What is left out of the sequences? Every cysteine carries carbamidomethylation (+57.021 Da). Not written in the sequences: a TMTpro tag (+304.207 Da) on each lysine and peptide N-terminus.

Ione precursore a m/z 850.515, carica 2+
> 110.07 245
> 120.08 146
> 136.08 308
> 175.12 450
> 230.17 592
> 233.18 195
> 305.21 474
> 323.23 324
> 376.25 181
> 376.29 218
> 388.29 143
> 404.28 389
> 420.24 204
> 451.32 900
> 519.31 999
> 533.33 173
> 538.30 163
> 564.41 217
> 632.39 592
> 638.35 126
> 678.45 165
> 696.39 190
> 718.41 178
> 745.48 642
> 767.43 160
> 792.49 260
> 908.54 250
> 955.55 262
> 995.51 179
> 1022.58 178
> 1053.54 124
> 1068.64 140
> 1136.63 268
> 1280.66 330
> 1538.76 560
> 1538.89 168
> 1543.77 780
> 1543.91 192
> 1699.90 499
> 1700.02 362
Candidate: VDILYNNIK
Estimated confidence: 99%
PTMs: only the fixed ones | Formula: C66[13C]14H132N14[15N]4O21 | Protein match: FACT complex subunit SPT16 (SUPT16H, Q9Y5B9) | Residues: 697-705
Ion assignments: immonium Y = 136.08, intact tag = 305.21, a1 = 376.29, b1 = 404.28, y1 = 451.32, b2 = 519.31, y2 = 564.41, b3 = 632.39, y3 = 678.45, b4 = 745.48, y4 = 792.49, b5 = 908.54, y5 = 955.55, b6 = 1022.58, y6 = 1068.64, b7 = 1136.63, parent = 1700.02

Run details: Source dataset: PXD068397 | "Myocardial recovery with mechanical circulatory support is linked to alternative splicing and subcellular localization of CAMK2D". Species of origin: Homo sapiens. The protease used was trypsin. Instrument of acquisition: Q Exactive HF-X. Processing: isotope clusters collapsed and converted to charge 1; other peaks left as measured.